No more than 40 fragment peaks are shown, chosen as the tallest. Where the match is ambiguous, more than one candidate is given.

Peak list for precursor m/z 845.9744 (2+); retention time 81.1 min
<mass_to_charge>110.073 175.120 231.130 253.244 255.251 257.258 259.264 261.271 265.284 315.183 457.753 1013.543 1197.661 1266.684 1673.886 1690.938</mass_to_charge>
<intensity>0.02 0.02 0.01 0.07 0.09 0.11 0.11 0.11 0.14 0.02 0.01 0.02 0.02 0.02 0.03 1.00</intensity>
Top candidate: [TMTpro]-GQAGTLAVGTEGGLR, 60%
Marked peaks: 175.120 is y1 | 1690.938 is prec

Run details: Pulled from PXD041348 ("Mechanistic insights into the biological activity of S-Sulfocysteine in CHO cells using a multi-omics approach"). This sample is of Cricetulus griseus origin. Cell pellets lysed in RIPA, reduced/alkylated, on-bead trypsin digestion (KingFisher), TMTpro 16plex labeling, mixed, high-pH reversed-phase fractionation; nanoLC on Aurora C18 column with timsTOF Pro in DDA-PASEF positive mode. The proteins had been digested by trypsin. MS/MS acquired on timsTOF Pro.